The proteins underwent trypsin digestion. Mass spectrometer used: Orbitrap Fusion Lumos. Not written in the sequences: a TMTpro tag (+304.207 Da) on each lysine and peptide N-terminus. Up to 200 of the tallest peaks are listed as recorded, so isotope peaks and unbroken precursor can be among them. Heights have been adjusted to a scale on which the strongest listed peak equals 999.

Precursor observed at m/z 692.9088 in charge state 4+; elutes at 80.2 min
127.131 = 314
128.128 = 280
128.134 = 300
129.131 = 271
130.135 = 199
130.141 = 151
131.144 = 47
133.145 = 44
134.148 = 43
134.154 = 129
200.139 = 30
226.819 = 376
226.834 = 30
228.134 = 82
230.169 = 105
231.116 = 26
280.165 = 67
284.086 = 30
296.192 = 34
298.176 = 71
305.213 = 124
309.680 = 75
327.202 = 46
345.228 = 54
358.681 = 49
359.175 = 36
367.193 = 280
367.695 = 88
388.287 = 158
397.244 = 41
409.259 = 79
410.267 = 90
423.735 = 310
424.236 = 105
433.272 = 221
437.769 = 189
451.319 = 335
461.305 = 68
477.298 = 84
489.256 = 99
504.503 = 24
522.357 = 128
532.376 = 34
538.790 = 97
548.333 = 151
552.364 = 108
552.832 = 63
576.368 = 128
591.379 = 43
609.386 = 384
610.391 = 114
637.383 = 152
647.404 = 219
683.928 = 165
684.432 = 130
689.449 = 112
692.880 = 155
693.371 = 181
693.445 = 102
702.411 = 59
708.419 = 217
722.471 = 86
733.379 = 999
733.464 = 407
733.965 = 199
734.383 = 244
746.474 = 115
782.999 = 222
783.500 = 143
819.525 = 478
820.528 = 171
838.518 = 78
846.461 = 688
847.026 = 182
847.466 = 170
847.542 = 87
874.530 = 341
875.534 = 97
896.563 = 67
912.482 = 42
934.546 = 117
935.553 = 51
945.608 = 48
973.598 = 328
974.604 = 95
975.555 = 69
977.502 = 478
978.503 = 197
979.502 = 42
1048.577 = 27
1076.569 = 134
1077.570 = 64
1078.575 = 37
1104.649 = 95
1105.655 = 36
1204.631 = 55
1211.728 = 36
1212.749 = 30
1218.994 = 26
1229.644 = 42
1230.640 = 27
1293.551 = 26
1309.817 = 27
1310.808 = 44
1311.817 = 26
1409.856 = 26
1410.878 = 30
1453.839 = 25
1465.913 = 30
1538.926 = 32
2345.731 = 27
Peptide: QGQDLMVQVVKDPLGTK (firm, 99%)
PTMs: only the fixed ones | Formula: C104[13C]21H213N25[15N]6O35S | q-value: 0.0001 | Neutral mass: 2767.606 Da
Fragment annotation: 127.131 -> reporter; 128.128 -> reporter; 128.134 -> reporter; 129.131 -> reporter; 130.135 -> reporter; 130.141 -> reporter; 131.144 -> reporter; 133.145 -> reporter; 134.148 -> reporter; 134.154 -> reporter; 200.139 -> internal-VQ-CO; 228.134 -> internal-VQ; 231.116 -> internal-MV; 296.192 -> y3-H2O++; 305.213 -> cleaved tag; 327.202 -> internal-VQV; 359.175 -> internal-MVQ; 410.267 -> y5++; 433.272 -> b1+; 451.319 -> y1+; 532.376 -> internal-VK; 548.333 -> internal-KD; 552.364 -> y2+; 591.379 -> y3-H2O+; 609.386 -> y3+; 610.391 -> y3+ isotope; 647.404 -> internal-VKD; 683.928 -> y7++; 684.432 -> y7++ isotope; 722.471 -> y4+; 733.379 -> b4+; 733.464 -> y8++; 733.965 -> y8++ isotope; 734.383 -> b4+ isotope; 746.474 -> internal-VVKD; 782.999 -> y9++; 783.500 -> y9++ isotope; 819.525 -> y5+; 820.528 -> y5+ isotope; 838.518 -> y10-NH3++; 846.461 -> b5+; 847.026 -> y10++; 847.466 -> b5+ isotope; 896.563 -> y11++; 934.546 -> y6+; 935.553 -> y6+ isotope; 975.555 -> b12++; 977.502 -> b6+; 978.503 -> b6+ isotope; 979.502 -> b6+ 2nd isotope; 1048.577 -> a7+; 1076.569 -> b7+; 1077.570 -> b7+ isotope; 1078.575 -> b7+ 2nd isotope; 1204.631 -> b8+; 1465.913 -> y8+